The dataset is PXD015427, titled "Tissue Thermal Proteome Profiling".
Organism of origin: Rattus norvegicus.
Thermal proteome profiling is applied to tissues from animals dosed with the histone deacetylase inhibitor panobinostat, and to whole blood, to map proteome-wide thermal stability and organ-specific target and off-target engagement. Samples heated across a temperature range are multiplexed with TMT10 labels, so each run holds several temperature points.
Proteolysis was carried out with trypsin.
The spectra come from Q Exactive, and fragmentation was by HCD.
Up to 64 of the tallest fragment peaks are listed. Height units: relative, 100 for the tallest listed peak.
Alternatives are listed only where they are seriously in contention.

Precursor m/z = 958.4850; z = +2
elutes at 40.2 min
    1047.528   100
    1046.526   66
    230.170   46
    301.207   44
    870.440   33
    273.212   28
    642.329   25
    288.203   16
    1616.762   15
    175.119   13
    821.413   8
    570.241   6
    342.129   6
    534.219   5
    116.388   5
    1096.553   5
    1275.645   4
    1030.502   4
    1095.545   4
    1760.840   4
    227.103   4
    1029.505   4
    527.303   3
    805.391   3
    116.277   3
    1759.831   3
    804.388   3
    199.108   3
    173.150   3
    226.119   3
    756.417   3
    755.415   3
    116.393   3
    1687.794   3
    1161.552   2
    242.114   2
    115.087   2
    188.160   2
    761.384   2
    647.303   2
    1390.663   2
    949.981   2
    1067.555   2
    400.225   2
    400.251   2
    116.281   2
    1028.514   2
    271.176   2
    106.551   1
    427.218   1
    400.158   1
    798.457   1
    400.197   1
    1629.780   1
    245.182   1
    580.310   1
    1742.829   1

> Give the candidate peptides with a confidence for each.
[TMT6plex]-APEN[Deamidated]IDPQPGSYEIR, very high, 99%

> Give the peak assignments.
1046.526 y9; 230.170 intact tag; 301.207 b1; 870.440 b6; 273.212 a1; 642.329 b4; 288.203 y2; 175.119 y1; 821.413 y7; 570.241 internal PEN[Deamidated]ID; 342.129 internal PEN[Deamidated]; 534.219 internal PGSYE; 1096.553 b8 M+1; 1030.502 y9-NH3 M+1; 1095.545 b8; 227.103 internal PE; 1029.505 y9-NH3; 527.303 b3; 805.391 y7-NH3 M+1; 804.388 y7-NH3; 199.108 internal PE-CO; 226.119 internal PQ; 755.415 b5; 1161.552 y10; 242.114 internal PGS; 647.303 internal PGSYEI; 1067.555 a8; 1028.514 y9-H2O; 271.176 y2-NH3; 580.310 y4